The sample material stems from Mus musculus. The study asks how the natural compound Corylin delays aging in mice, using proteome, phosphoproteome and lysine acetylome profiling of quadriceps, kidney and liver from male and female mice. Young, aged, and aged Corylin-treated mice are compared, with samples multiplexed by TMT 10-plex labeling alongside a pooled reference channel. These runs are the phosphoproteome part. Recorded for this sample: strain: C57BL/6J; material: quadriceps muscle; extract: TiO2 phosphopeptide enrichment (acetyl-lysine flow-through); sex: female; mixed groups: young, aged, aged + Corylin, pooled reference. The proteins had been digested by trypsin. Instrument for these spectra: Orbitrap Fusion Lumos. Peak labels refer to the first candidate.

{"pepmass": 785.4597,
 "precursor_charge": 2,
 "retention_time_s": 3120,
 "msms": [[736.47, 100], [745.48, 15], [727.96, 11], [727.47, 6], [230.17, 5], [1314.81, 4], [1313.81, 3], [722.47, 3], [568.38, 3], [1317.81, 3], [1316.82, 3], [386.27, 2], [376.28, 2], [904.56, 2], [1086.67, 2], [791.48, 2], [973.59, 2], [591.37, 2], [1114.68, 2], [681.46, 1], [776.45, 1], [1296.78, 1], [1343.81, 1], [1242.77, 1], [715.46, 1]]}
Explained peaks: y1 at 376.28, y3 at 591.37, y5 at 791.48, y6 at 904.56, b1 at 386.27, y7-H3PO4 at 973.59, y8-H3PO4 at 1086.67, b3-H3PO4 at 568.38, b4-H3PO4 at 681.46, parent-H3PO4++ at 736.47, parent-H2O++ at 776.45, intact tag at 230.17
Matches: {"(+229.16)-RLS(+79.97)LSLSQK(+229.16)": "99%"}
Mods: a TMT 6/10/11-plex tag on the N-terminus, phosphorylation on S3 and a TMT 6/10/11-plex tag on K9; Formula: C60[13C]8H123N16[15N]2O21P; Precursor mass error: -0.5 ppm; Matched intensity: 70%; Backbone bonds with an ion: 5 of 8; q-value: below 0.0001; Protein: Striated muscle-specific serine/threonine-protein kinase (Speg, Q62407); Position in protein: 2411-2419; Measured neutral mass: 1568.905 Da